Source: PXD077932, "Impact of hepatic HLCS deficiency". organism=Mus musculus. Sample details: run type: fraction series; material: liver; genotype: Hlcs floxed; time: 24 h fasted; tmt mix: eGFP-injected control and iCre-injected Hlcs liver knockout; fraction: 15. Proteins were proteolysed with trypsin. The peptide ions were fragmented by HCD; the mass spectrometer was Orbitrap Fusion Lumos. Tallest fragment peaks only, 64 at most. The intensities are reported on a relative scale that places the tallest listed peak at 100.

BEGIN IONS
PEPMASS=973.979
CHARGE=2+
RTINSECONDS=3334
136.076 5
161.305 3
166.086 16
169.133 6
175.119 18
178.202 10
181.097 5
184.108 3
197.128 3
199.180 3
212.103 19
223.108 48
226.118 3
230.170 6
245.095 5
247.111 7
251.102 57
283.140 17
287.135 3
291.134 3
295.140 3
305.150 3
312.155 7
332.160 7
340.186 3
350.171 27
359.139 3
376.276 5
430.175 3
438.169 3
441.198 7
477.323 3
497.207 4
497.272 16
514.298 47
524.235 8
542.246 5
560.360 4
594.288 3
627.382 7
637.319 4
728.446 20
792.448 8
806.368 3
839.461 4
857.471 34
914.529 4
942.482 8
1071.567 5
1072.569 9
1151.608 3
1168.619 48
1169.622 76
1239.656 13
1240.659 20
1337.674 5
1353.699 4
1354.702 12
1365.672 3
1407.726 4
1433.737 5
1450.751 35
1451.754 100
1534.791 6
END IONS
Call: SYVM[+15.9949]PNAPVDETIPLER (0.99)
Modified residues: oxidation on M4
Theoretical neutral mass: 1945.9455 Da
Explained intensity: 57%
Bond coverage: 11 of 16
Protein's organism: Mus musculus
Neutral mass: 1945.943 Da
Order not shown by the fragments: S1-Y2, V9-D10, E11-T12, P14-E16
Peak annotations: 136.076 = Y immonium; 169.133 = int(PV-CO); 175.119 = y1+; 184.108 = int(PN-CO); 197.128 = int(PV); 212.103 = int(PN); 223.108 = a2+; 245.095 = int(M[+15.9949]P); 247.111 = int(VM[+15.9949]); 251.102 = b2+; 283.140 = int(PNA); 287.135 = y2-NH3+; 312.155 = int(PVD); 332.160 = b3-H2O+; 340.186 = int(PLE); 350.171 = b3+; 359.139 = int(M[+15.9949]PN); 430.175 = int(M[+15.9949]PNA); 441.198 = int(PVDE); 497.207 = b4+; 497.272 = y4-NH3+; 514.298 = y4+; 542.246 = int(PVDET); 594.288 = int(PNAPVD); 627.382 = y5+; 839.461 = y7-H2O+; 857.471 = y7+; 1071.567 = y9+; 1168.619 = y10+; 1239.656 = y11+; 1353.699 = y12+; 1433.737 = y13-NH3+; 1450.751 = y13+